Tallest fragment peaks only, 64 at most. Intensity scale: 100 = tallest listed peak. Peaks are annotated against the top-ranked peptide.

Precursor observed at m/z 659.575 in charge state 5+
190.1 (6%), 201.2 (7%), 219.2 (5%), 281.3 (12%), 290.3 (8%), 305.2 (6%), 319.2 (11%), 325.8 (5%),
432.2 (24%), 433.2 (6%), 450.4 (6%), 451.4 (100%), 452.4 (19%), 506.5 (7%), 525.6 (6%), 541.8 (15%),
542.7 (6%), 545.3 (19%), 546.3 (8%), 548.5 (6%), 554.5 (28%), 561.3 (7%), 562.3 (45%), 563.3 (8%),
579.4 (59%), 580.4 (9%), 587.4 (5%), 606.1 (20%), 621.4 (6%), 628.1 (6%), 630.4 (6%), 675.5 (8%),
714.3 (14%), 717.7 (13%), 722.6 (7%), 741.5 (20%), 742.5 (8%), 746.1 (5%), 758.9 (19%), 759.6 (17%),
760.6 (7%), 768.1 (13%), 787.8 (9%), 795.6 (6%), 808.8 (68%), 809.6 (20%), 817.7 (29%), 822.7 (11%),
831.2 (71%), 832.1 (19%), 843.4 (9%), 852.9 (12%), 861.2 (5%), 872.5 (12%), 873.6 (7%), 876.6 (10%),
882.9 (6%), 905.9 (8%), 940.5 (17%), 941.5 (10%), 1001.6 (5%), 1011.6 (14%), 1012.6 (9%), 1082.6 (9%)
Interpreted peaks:
451.4 y1 +K(+304.21)
579.4 y2 +Q
290.3 y2^2
325.8 y3^2 +A
787.8 y11^2
831.2 y12^2 +S
554.5 y12^3
190.1 b1 +(+42.01)-M(+15.99)
319.2 b2 +E
432.2 b3 +L
545.3 b4 +I
872.5 b7 +TIL
1001.6 b8 +E
717.7 b9^2 +K(+304.21)
768.1 b10^2 +T
817.7 b11^2 +V
861.2 b12^2 +S
562.3 y2-17
741.5 b6-18
433.2 b3+i
452.4 y1+i
546.3 b4+i
563.3 y2-17+i
580.4 y2+i
742.5 b6-18+i
873.6 b7+i
Best candidate: (+42.01)-M(+15.99)ELITILEK(+304.21)TVSPDRLELEAAQK(+304.21)
Match confidence: high, 99%
Other contenders: none in contention
Modified residues: acetylation on the N-terminus, oxidation on M1, an iTRAQ 8-plex tag on K9 and an iTRAQ 8-plex tag on K23
Molecular formula: C131[13C]14H249N35[15N]2O46S
Matched intensity: 56%
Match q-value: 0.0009
Source protein: Importin subunit beta-1 (Kpnb1, P52296)
Residues: 1-23
Measured neutral mass: 3292.839 Da
Order taken from the database: T5-L7, P13-A20

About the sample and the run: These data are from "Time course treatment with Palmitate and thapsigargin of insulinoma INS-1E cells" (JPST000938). The sample was prepared from Rattus rattus. Recorded for this sample: material: INS-1E insulinoma cells; strain: INS-1E. Protease used: trypsin. Instrument used: LTQ Orbitrap Velos. Fragmentation used: CID. Expect fragment mass errors of up to 0.5 m/z.